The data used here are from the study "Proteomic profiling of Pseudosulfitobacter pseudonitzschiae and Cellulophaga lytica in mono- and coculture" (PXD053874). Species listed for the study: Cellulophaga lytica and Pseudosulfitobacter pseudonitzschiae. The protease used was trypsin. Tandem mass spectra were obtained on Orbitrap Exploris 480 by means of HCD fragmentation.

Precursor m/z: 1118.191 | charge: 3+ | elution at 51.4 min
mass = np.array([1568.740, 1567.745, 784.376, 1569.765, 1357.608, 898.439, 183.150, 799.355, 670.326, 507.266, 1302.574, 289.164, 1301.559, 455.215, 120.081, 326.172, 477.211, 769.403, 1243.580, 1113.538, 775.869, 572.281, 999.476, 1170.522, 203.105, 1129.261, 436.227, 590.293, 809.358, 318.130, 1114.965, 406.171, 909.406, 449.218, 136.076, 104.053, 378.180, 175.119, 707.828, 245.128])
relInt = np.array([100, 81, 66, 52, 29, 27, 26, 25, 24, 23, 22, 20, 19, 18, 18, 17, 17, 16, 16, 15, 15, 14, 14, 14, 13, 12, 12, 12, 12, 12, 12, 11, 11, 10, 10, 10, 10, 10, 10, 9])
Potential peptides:
- GYGGAAIDGFNFMINSAVPIDENTEVYAFGGR (secure, 99%)
Mods: none; Formula: C150H218N38O48S; Matched intensity: 75%; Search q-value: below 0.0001; From protein: TonB-dependent receptor (Celly_2987, F0RCS2)
Marked peaks: y1 175.12; y3 289.16; y4 436.23; y5 507.27; y6 670.33; y7 769.40; y8 898.44; y9 999.48; y10 1113.54; y12 1357.61; y14 1567.75; y14²⁺ 784.38; b5 406.17; b6 477.21; b7 590.29; b10 909.41; b12 1170.52; b13 1301.56; y14-NH3²⁺ 775.87; b7-H2O 572.28; a5 378.18; a6 449.22; int. PID 326.17; int. PIDE 455.22; imm M 104.05; imm F 120.08; imm Y 136.08; y14 M+1 1568.74